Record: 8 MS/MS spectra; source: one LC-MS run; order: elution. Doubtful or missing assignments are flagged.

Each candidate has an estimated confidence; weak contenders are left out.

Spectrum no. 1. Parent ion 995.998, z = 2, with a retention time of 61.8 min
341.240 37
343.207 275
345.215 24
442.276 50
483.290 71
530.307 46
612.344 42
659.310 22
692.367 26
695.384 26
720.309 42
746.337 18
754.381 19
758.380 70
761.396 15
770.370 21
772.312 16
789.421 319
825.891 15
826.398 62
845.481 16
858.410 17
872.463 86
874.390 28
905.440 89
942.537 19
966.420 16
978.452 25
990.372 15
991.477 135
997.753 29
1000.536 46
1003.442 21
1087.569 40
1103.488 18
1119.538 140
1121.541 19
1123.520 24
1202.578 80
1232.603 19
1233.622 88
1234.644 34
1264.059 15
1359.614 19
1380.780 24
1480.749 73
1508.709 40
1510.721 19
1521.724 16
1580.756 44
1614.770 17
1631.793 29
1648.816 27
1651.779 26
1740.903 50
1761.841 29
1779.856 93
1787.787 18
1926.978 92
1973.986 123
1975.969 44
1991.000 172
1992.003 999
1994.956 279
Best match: LVQAAQ[+0.9840]M[+15.9949]LQSDPYSVPAR, 0.80
Measured neutral mass: 1989.981 Da
Identified fragments:
341.240 37 unknown
343.207 275 y3
345.215 24 unknown
442.276 50 y4
483.290 71 b5
530.307 46 unknown
612.344 42 b6
659.310 22 unknown
692.367 26 y6
695.384 26 unknown
720.309 42 unknown
746.337 18 y13-17^2
754.381 19 unknown
758.380 70 unknown
761.396 15 unknown
770.370 21 unknown
772.312 16 unknown
789.421 319 y7
825.891 15 y15^2
826.398 62 unknown
845.481 16 unknown
858.410 17 unknown
872.463 86 b8
874.390 28 unknown
905.440 89 unknown
942.537 19 unknown
966.420 16 unknown
978.452 25 unknown
990.372 15 unknown
991.477 135 y9
997.753 29 unknown
1000.536 46 unknown
1003.442 21 unknown
1087.569 40 unknown
1103.488 18 unknown
1119.538 140 y10
1121.541 19 unknown
1123.520 24 unknown
1202.578 80 b11
1232.603 19 y11
1233.622 88 unknown
1234.644 34 unknown
1264.059 15 unknown
1359.614 19 unknown
1380.780 24 unknown
1480.749 73 unknown
1508.709 40 y13
1510.721 19 unknown
1521.724 16 unknown
1580.756 44 unknown
1614.770 17 unknown
1631.793 29 b15-17
1648.816 27 b15
1651.779 26 unknown
1740.903 50 unknown
1761.841 29 y16-17
1779.856 93 unknown
1787.787 18 unknown
1926.978 92 unknown
1973.986 123 unknown
1975.969 44 unknown
1991.000 172 unknown
1992.003 999 unknown
1994.956 279 unknown

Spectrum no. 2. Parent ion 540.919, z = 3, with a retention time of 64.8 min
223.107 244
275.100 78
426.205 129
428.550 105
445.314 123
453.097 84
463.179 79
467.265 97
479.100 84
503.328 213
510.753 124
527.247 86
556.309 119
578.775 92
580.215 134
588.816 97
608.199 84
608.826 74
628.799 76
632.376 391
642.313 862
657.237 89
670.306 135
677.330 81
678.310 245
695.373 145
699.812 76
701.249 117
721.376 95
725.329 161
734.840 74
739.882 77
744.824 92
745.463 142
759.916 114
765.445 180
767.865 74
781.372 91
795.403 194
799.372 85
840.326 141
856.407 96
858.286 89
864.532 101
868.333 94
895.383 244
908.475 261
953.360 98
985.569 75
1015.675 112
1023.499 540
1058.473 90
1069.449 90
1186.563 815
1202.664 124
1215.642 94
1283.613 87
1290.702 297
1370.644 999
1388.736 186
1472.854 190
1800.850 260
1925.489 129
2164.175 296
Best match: SYSPYDM[+31.9898]LESIRK, 0.90
Mods: dioxidation on M7; Measured neutral mass: 1619.735 Da
Identified fragments:
223.107 244 a2
275.100 78 unknown
426.205 129 unknown
428.550 105 unknown
445.314 123 unknown
453.097 84 unknown
463.179 79 int SPYD
467.265 97 unknown
479.100 84 unknown
503.328 213 y4
510.753 124 unknown
527.247 86 unknown
556.309 119 unknown
578.775 92 unknown
580.215 134 unknown
588.816 97 unknown
608.199 84 unknown
608.826 74 unknown
628.799 76 unknown
632.376 391 y5
642.313 862 y10^2
657.237 89 unknown
670.306 135 unknown
677.330 81 unknown
678.310 245 unknown
695.373 145 unknown
699.812 76 unknown
701.249 117 unknown
721.376 95 unknown
725.329 161 unknown
734.840 74 unknown
739.882 77 unknown
744.824 92 unknown
745.463 142 unknown
759.916 114 unknown
765.445 180 unknown
767.865 74 unknown
781.372 91 unknown
795.403 194 unknown
799.372 85 unknown
840.326 141 unknown
856.407 96 unknown
858.286 89 b7-18
864.532 101 unknown
868.333 94 unknown
895.383 244 unknown
908.475 261 y7
953.360 98 unknown
985.569 75 unknown
1015.675 112 unknown
1023.499 540 y8
1058.473 90 unknown
1069.449 90 unknown
1186.563 815 y9
1202.664 124 unknown
1215.642 94 unknown
1283.613 87 y10
1290.702 297 unknown
1370.644 999 y11
1388.736 186 unknown
1472.854 190 unknown
1800.850 260 unknown
1925.489 129 unknown
2164.175 296 unknown

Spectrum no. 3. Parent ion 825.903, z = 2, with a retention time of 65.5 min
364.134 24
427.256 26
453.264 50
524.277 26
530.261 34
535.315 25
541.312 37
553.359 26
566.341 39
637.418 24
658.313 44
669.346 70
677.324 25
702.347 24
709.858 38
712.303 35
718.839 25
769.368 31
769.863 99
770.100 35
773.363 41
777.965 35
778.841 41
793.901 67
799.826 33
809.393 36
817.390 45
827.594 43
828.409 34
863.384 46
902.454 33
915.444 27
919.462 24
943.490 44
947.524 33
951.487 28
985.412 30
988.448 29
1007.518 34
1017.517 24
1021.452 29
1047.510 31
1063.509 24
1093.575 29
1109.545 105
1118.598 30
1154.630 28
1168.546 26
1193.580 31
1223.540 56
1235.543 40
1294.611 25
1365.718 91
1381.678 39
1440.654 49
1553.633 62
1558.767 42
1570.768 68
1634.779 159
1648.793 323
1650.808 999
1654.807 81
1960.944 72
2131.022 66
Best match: not identified
Measured neutral mass: 1649.791 Da

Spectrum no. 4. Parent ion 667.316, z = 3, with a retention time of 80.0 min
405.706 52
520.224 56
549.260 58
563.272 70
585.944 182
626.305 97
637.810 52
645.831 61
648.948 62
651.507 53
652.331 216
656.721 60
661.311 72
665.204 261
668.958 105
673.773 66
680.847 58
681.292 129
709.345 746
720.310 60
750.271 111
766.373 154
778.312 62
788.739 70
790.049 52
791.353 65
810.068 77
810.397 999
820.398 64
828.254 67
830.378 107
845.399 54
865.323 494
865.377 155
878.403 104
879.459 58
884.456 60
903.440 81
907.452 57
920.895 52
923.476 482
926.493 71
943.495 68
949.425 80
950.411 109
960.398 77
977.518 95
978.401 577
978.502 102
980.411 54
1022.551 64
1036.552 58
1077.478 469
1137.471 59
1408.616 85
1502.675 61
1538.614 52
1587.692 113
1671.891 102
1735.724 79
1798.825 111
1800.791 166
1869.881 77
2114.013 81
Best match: SLPGQNEDLVLTGYQVDK with an aluminium ion in place of three protons (+23.958 Da) (unlocalised), 0.40
Measured neutral mass: 1998.926 Da
Identified fragments:
405.706 52 y7^2
520.224 56 unknown
549.260 58 unknown
563.272 70 unknown
585.944 182 unknown
626.305 97 unknown
637.810 52 y11^2
645.831 61 unknown
648.948 62 unknown
651.507 53 unknown
652.331 216 y5
656.721 60 unknown
661.311 72 precursor-18^3
665.204 261 int PGQNED[+23.9581]
668.958 105 unknown
673.773 66 unknown
680.847 58 unknown
681.292 129 unknown
709.345 746 y6
720.310 60 unknown
750.271 111 unknown
766.373 154 unknown
778.312 62 unknown
788.739 70 unknown
790.049 52 unknown
791.353 65 unknown
810.068 77 unknown
810.397 999 y7
820.398 64 unknown
828.254 67 unknown
830.378 107 unknown
845.399 54 unknown
865.323 494 b8
865.377 155 unknown
878.403 104 unknown
879.459 58 unknown
884.456 60 unknown
903.440 81 unknown
907.452 57 unknown
920.895 52 unknown
923.476 482 y8
926.493 71 unknown
943.495 68 unknown
949.425 80 unknown
950.411 109 a9
960.398 77 b9-18
977.518 95 unknown
978.401 577 b9
978.502 102 unknown
980.411 54 unknown
1022.551 64 y9
1036.552 58 unknown
1077.478 469 b10
1137.471 59 unknown
1408.616 85 unknown
1502.675 61 unknown
1538.614 52 unknown
1587.692 113 unknown
1671.891 102 unknown
1735.724 79 unknown
1798.825 111 unknown
1800.791 166 unknown
1869.881 77 unknown
2114.013 81 unknown

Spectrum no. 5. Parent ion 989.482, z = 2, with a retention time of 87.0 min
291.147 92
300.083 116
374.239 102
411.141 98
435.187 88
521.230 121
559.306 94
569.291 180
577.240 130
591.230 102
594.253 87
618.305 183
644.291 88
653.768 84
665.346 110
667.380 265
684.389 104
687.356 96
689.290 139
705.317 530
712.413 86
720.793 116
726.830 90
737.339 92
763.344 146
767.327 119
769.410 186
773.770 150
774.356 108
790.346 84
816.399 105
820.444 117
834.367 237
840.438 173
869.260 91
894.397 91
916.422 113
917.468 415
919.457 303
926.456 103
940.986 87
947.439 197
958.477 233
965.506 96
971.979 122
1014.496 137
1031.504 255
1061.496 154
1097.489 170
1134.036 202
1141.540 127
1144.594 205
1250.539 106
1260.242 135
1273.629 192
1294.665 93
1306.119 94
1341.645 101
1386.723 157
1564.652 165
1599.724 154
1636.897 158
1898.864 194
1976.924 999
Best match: DTANW[+3.9949]LEINPDTGAISTR, 0.35
Measured neutral mass: 1976.949 Da
Identified fragments:
291.147 92 unknown
300.083 116 unknown
374.239 102 unknown
411.141 98 unknown
435.187 88 unknown
521.230 121 unknown
559.306 94 unknown
569.291 180 unknown
577.240 130 unknown
591.230 102 unknown
594.253 87 unknown
618.305 183 unknown
644.291 88 unknown
653.768 84 unknown
665.346 110 unknown
667.380 265 unknown
684.389 104 unknown
687.356 96 unknown
689.290 139 unknown
705.317 530 b6
712.413 86 unknown
720.793 116 unknown
726.830 90 unknown
737.339 92 unknown
763.344 146 unknown
767.327 119 unknown
769.410 186 unknown
773.770 150 unknown
774.356 108 unknown
790.346 84 unknown
816.399 105 unknown
820.444 117 unknown
834.367 237 b7
840.438 173 unknown
869.260 91 unknown
894.397 91 unknown
916.422 113 unknown
917.468 415 y9
919.457 303 a8
926.456 103 unknown
940.986 87 unknown
947.439 197 b8
958.477 233 unknown
965.506 96 unknown
971.979 122 unknown
1014.496 137 y10-17
1031.504 255 y10
1061.496 154 b9
1097.489 170 unknown
1134.036 202 unknown
1141.540 127 unknown
1144.594 205 y11
1250.539 106 unknown
1260.242 135 unknown
1273.629 192 y12
1294.665 93 unknown
1306.119 94 unknown
1341.645 101 unknown
1386.723 157 y13
1564.652 165 unknown
1599.724 154 unknown
1636.897 158 unknown
1898.864 194 unknown
1976.924 999 unknown

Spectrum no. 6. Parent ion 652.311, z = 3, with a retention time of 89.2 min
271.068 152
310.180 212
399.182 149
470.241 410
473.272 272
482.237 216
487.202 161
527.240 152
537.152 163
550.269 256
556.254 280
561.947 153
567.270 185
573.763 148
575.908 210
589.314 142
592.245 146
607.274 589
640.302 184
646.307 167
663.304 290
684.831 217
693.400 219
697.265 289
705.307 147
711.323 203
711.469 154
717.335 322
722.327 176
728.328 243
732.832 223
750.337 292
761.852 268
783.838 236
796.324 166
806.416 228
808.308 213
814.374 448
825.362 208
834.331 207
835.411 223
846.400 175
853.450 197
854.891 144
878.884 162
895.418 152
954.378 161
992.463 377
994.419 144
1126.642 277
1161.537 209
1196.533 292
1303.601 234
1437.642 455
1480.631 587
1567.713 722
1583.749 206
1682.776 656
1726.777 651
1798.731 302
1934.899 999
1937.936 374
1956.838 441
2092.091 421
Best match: EVVQEILQFQEDPQTK with an aluminium ion in place of three protons (+23.958 Da); the site is not settled, 0.40
Measured neutral mass: 1953.911 Da
Identified fragments:
271.068 152 unknown
310.180 212 b3-18
399.182 149 unknown
470.241 410 unknown
473.272 272 y4
482.237 216 unknown
487.202 161 unknown
527.240 152 unknown
537.152 163 unknown
550.269 256 unknown
556.254 280 unknown
561.947 153 unknown
567.270 185 unknown
573.763 148 unknown
575.908 210 unknown
589.314 142 unknown
592.245 146 unknown
607.274 589 unknown
640.302 184 unknown
646.307 167 precursor-18^3
663.304 290 unknown
684.831 217 unknown
693.400 219 unknown
697.265 289 unknown
705.307 147 b6-17
711.323 203 unknown
711.469 154 unknown
717.335 322 y6
722.327 176 b6
728.328 243 unknown
732.832 223 unknown
750.337 292 y12^2
761.852 268 unknown
783.838 236 unknown
796.324 166 unknown
806.416 228 unknown
808.308 213 unknown
814.374 448 y13^2
825.362 208 unknown
834.331 207 unknown
835.411 223 b7
846.400 175 unknown
853.450 197 unknown
854.891 144 y14-18^2
878.884 162 unknown
895.418 152 unknown
954.378 161 unknown
992.463 377 y8
994.419 144 unknown
1126.642 277 unknown
1161.537 209 unknown
1196.533 292 unknown
1303.601 234 unknown
1437.642 455 unknown
1480.631 587 unknown
1567.713 722 unknown
1583.749 206 unknown
1682.776 656 unknown
1726.777 651 unknown
1798.731 302 unknown
1934.899 999 unknown
1937.936 374 unknown
1956.838 441 unknown
2092.091 421 unknown

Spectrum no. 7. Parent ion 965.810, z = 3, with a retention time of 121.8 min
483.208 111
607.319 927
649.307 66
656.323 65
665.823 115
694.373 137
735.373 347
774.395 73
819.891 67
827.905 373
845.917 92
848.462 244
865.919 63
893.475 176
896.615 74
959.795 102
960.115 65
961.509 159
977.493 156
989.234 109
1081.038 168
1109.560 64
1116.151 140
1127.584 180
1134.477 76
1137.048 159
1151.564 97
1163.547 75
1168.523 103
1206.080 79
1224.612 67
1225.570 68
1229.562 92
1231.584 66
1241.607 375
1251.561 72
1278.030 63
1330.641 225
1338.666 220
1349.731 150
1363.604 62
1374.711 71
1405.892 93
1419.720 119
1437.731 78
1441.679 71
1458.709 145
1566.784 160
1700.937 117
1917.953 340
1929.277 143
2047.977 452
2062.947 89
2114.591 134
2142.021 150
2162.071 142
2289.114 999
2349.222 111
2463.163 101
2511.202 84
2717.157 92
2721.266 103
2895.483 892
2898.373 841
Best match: KASYSGVSLFSNPVQYW[+3.9949]EIQPSTFR, 0.85
Mods: oxidation to kynurenine on W17; Protein match: Decorin (DCN, P07585); Measured neutral mass: 2894.408 Da
Identified fragments:
483.208 111 unknown
607.319 927 y5
649.307 66 unknown
656.323 65 unknown
665.823 115 y10^2
694.373 137 unknown
735.373 347 y6
774.395 73 b15-18^2
819.891 67 unknown
827.905 373 y13^2
845.917 92 unknown
848.462 244 y7
865.919 63 unknown
893.475 176 b9
896.615 74 unknown
959.795 102 precursor-18^3
960.115 65 unknown
961.509 159 unknown
977.493 156 y8
989.234 109 unknown
1081.038 168 b19^2
1109.560 64 b11-18
1116.151 140 unknown
1127.584 180 b11
1134.477 76 unknown
1137.048 159 unknown
1151.564 97 y19^2
1163.547 75 unknown
1168.523 103 unknown
1206.080 79 unknown
1224.612 67 b12-17
1225.570 68 unknown
1229.562 92 unknown
1231.584 66 unknown
1241.607 375 b12
1251.561 72 unknown
1278.030 63 unknown
1330.641 225 y10
1338.666 220 b13
1349.731 150 unknown
1363.604 62 unknown
1374.711 71 unknown
1405.892 93 unknown
1419.720 119 b14-18
1437.731 78 b14
1441.679 71 y11-17
1458.709 145 y11
1566.784 160 unknown
1700.937 117 unknown
1917.953 340 unknown
1929.277 143 unknown
2047.977 452 b18
2062.947 89 unknown
2114.591 134 unknown
2142.021 150 unknown
2162.071 142 unknown
2289.114 999 b20
2349.222 111 unknown
2463.163 101 unknown
2511.202 84 unknown
2717.157 92 unknown
2721.266 103 b24
2895.483 892 unknown
2898.373 841 unknown

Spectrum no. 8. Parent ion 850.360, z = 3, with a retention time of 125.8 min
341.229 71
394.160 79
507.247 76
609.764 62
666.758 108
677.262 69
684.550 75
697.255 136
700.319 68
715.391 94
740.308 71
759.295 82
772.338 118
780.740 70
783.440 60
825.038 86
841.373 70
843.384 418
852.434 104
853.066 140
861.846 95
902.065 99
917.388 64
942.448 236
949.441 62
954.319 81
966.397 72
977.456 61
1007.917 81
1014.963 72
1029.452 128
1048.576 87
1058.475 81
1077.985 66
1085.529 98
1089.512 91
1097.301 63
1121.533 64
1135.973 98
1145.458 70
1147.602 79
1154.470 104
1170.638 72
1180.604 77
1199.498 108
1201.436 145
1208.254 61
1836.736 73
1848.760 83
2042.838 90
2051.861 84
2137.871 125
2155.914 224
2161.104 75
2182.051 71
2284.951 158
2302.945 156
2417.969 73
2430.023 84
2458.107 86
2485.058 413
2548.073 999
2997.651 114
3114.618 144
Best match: DKPSGDTAAVFEEGGDVDDLLDM[+15.9949]I and an aluminium ion in place of three protons (+23.958 Da), position not fixed by the fragments, 0.40
Measured neutral mass: 2548.058 Da
Identified fragments:
341.229 71 unknown
394.160 79 y3
507.247 76 y4
609.764 62 unknown
666.758 108 unknown
677.262 69 unknown
684.550 75 unknown
697.255 136 unknown
700.319 68 unknown
715.391 94 unknown
740.308 71 unknown
759.295 82 unknown
772.338 118 b8
780.740 70 unknown
783.440 60 unknown
825.038 86 unknown
841.373 70 unknown
843.384 418 b9
852.434 104 unknown
853.066 140 unknown
861.846 95 unknown
902.065 99 unknown
917.388 64 unknown
942.448 236 b10
949.441 62 y8
954.319 81 unknown
966.397 72 unknown
977.456 61 unknown
1007.917 81 unknown
1014.963 72 unknown
1029.452 128 unknown
1048.576 87 unknown
1058.475 81 unknown
1077.985 66 unknown
1085.529 98 unknown
1089.512 91 b11
1097.301 63 unknown
1121.533 64 unknown
1135.973 98 b22^2
1145.458 70 y10
1147.602 79 unknown
1154.470 104 unknown
1170.638 72 unknown
1180.604 77 unknown
1199.498 108 unknown
1201.436 145 unknown
1208.254 61 unknown
1836.736 73 unknown
1848.760 83 y17
2042.838 90 b20
2051.861 84 unknown
2137.871 125 b21-18
2155.914 224 b21
2161.104 75 unknown
2182.051 71 unknown
2284.951 158 unknown
2302.945 156 unknown
2417.969 73 b23
2430.023 84 unknown
2458.107 86 unknown
2485.058 413 unknown
2548.073 999 unknown
2997.651 114 unknown
3114.618 144 unknown

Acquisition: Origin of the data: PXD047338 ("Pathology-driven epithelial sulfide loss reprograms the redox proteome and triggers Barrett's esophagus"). This sample is of Homo sapiens origin. Recorded for this sample: material: esophageal biopsy. Protein cleavage by trypsin. Mass spectrometer: timsTOF Pro 2.